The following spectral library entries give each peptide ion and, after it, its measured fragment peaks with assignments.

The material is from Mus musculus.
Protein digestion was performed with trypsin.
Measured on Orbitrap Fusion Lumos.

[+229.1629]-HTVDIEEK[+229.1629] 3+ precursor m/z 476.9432
133.043 5
136.076 4
167.082 2
170.121 8
173.129 6 internal TV-CO
173.150 6
175.157 4
176.160 8
183.113 2 internal TV-H2O
184.119 14 b1 2+
185.093 5
186.153 2
188.160 5
195.077 3
198.632 2
201.124 26 internal TV
211.640 8
212.629 3
213.088 3
215.103 2 internal VD
215.140 3 internal IE-CO
217.065 3
220.645 12
225.637 16 b2-H2O 2+
229.119 2 internal DI
229.168 2
230.171 86 whole tag
234.643 20 b2 2+
241.083 3
243.135 2 internal IE
244.158 5 y2-H2O 2+
248.166 9
248.181 8
250.623 3
261.174 28
262.164 2
268.124 3
270.180 23
275.172 5 b3-H2O 2+
284.177 4 b3 2+
297.169 2
299.675 2
313.245 2
316.151 2 internal TVD
319.678 4
330.271 2
331.219 3
331.255 2
332.685 15 b4-H2O 2+
339.235 13 a1
341.691 57 b4 2+
359.214 15
359.251 2 y1-NH3
366.226 2
367.230 62 b1
375.230 2
376.240 3
376.277 82 y1
384.236 2
385.241 3
424.252 18
424.288 4
428.235 2
433.298 25
440.283 6 a2
450.268 21 b2-H2O
468.278 50 b2
487.309 16 y2-H2O
503.268 4
505.320 69 y2
523.320 3
535.240 2
537.256 18
539.255 4
539.352 4 a3
549.336 6 b3-H2O
567.347 12 b3
575.272 2
584.374 3
592.298 5
593.329 21
598.342 2
610.389 3
616.352 19 y3-H2O
634.363 56 y3
636.403 2
636.906 3
648.288 5
664.363 7 b4-H2O
681.371 2
682.374 100 b4
693.346 2
705.318 2
706.414 4
721.341 3
722.345 3
747.447 10 y4
767.463 3 a5
795.459 4 b5
862.474 10 y5
Match probability: 0.99

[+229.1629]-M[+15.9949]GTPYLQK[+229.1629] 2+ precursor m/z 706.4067
120.081 4
136.076 4 imm Y
173.150 5
175.120 3
175.157 3
176.160 4
186.153 5
188.160 8
201.172 4
203.183 5
223.144 5
230.171 100 whole tag
233.129 5
248.181 26
260.205 2
261.124 6
273.213 3
285.213 8
286.185 3
287.192 5
287.228 5
301.244 3
313.208 10
313.244 3
317.227 2
330.272 3
342.236 2
370.230 12 b2-CH4SO
372.281 4
376.276 42 y1
377.206 6 b1
399.256 4
400.276 4
417.268 3
422.260 3
427.252 9
433.299 2
443.282 18
445.262 2
453.267 5
465.258 5
471.277 29 b3-CH4SO
472.257 2
473.328 3
483.313 3
487.309 4 y2-NH3
494.422 2
502.267 5 internal PYLQ
502.978 2
504.335 27 y2
507.281 4 a3
514.319 2
529.075 2
535.274 4 b3
539.340 2
558.345 5
600.388 2 y3-NH3
603.857 2
612.355 2
617.420 13 y3
618.385 2
643.401 3
652.393 7
661.814 2
665.402 5
674.407 63 p-CH4SO 2+
674.908 65 p-CH4SO 2+ isotope
674.951 3
677.384 2
698.894 4
703.400 8
720.408 3
721.412 3
731.395 13 b5-CH4SO
766.391 2
780.483 7 y4
816.487 3
817.486 4
844.479 13 b6-CH4SO
861.505 2
866.503 2
875.521 2
877.536 55 y5
945.547 3
964.531 2
972.536 9 b7-CH4SO
978.576 3 y6
990.549 7
1035.606 14 y7
1090.611 4
1103.279 2
1118.642 7
1146.653 3
1149.667 3
1152.851 2
1160.650 2
1172.660 3
1173.665 4
1189.678 8
1190.681 23
Match probability: 0.99

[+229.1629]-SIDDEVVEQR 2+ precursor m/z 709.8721
123.444 6
134.534 6
136.076 20
144.502 7
152.852 6
155.082 7
158.092 20 y1-NH3
160.470 6
173.150 9
175.119 76 y1
175.981 7
180.787 8
203.066 8
229.119 9
230.170 100 whole tag
240.596 9
242.790 8
248.181 12
266.655 7
268.140 10
273.121 8
286.151 19 y2-NH3
288.203 9
303.178 38 y2
315.260 15
317.202 14 b1
323.139 7
343.254 14
376.276 15
377.178 27
436.211 7
436.446 7
442.323 13
447.381 8
499.665 9
516.298 10
545.310 15 b3
563.382 7
566.815 8
601.445 8
644.381 9
660.341 23 b4
676.835 8
700.348 8
759.399 20 y6
776.354 35
783.411 9
789.383 54 b5
815.447 9
874.425 18 y7
875.787 7
888.448 25 b6
942.427 10
946.401 7
1077.479 8
1121.600 10
1260.609 14
1261.604 20
1264.612 19
1407.947 8
Match probability: 0.99

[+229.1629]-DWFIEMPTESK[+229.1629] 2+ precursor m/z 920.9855
120.081 18 imm F
136.076 10
143.118 3
156.077 4
158.093 5
159.092 11 imm W
167.082 3
169.134 3
173.150 7
175.119 14
175.157 4
176.160 7
181.098 4 internal PT-H2O
183.150 3
185.092 3
186.153 5
187.072 5
188.160 14
197.129 5
199.072 4 internal ES-H2O
199.108 8 internal PT
209.140 3
211.145 3
212.103 3
215.140 3 internal IE-CO
217.083 5 internal ES
225.124 3 internal IE-H2O
226.663 4
227.103 6
228.135 3
230.171 100 whole tag
233.166 4 internal FI-CO
240.098 3
240.661 4
241.083 5
242.151 7
243.135 4 internal IE
244.093 4
245.127 3
247.178 3
247.197 4
248.181 42
253.094 3
258.109 5
258.146 5
261.160 4 internal FI
273.213 16
298.175 4
306.161 3 internal WF-CO
310.141 4
311.135 3
313.245 3
315.131 3
315.261 5
331.255 3
334.157 4 internal WF
343.255 7
344.195 3
345.198 85 b1
352.151 3
353.182 3
359.213 3
362.696 4
374.172 4
376.277 39 y1
388.241 5
390.203 3 internal FIE
427.217 11
463.309 23 y2
473.329 12
480.313 3
489.360 3
503.283 29 a2
530.297 3
531.277 47 b2
574.341 5 y3-H2O
592.353 12 y3
595.339 6
644.410 6
650.351 28 a3
676.397 5
677.363 3
678.346 55 b3
693.399 6 y4
724.386 4
730.394 4
746.427 4
763.437 7 a4
772.440 4 y5-H2O
790.451 39 y5
791.431 22 b4
853.427 11
856.489 3
892.477 8
938.519 3
966.512 3
1050.532 6 y7
1051.516 8 b6
1098.543 5
1163.616 3 y8
Match probability: 0.99

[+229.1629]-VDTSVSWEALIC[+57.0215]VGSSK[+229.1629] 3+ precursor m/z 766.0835
120.081 25
133.043 9 imm C(cam)
136.076 26
138.250 6
157.706 6
159.092 38 imm W
161.033 5
175.119 7
178.301 13
188.160 10
188.266 6
190.039 7
197.128 6
197.561 5
223.982 6
226.119 8
230.171 100 whole tag
232.111 9
233.095 6
235.154 5
243.134 8
248.181 52
260.353 6
261.028 6
274.606 6
284.045 6
299.029 7
304.050 6
315.260 9
336.870 7
376.277 52 y1
377.239 12
386.262 7
444.266 9 b2
452.123 6
463.306 7 y2
473.330 12
473.357 7
513.321 8
525.958 8
545.315 8 b3
548.360 10
550.340 8 y3
567.840 8
591.342 7
598.947 7
607.362 37 y4
632.346 16 b4
677.402 7
706.429 11 y5
720.380 9
731.414 29 b5
782.433 7
783.439 8
800.436 27 b6-H2O
818.445 29 b6
833.463 14
866.463 14 y6
1004.518 12 b7
1113.799 7
1134.568 8
1205.608 10
1347.840 7
1988.590 7
Match probability: 0.99